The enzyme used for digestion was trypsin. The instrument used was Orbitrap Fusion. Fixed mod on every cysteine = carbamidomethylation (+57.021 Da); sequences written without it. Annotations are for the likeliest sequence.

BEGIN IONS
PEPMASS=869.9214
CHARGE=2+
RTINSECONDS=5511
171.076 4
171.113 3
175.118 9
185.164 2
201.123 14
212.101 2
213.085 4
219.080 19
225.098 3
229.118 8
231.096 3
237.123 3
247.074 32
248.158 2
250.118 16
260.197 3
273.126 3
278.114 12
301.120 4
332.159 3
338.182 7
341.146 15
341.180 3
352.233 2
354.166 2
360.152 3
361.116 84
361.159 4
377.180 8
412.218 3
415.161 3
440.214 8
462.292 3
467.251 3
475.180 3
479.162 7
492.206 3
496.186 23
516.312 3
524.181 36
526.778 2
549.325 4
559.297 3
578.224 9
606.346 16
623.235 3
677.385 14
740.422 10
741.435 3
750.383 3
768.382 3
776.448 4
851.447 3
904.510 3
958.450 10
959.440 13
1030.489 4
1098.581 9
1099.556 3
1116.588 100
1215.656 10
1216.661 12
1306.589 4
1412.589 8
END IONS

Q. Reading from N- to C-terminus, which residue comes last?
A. Lysine, written K.

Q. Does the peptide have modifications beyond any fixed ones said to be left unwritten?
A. The answer is no.

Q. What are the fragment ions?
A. [(248.158, "y2 +TK"), (462.292, "y4 +LT"), (549.325, "y5 +S"), (606.346, "y6 +G"), (677.385, "y7 +A"), (776.448, "y8 +V"), (904.510, "y9 +Q"), (1116.588, "y11 +PD"), (1215.656, "y12 +V"), (247.074, "b2 +DM"), (361.116, "b3 +N"), (524.181, "b4 +Y"), (1098.581, "y11-H2O"), (1099.556, "y11-NH3"), (219.080, "a2"), (496.186, "a4"), (171.113, "VA internal"), (201.123, "SL internal"), (213.085, "PD internal"), (250.118, "NY-CO internal"), (278.114, "NY internal"), (341.146, "PDQ internal"), (377.180, "NYV internal"), (440.214, "VPDQ internal"), (1216.661, "y12 13C")]

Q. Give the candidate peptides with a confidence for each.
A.
1. DMNYVPDQVAGSLTTK | 0.99

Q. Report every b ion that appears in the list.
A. b2, b3 and b4.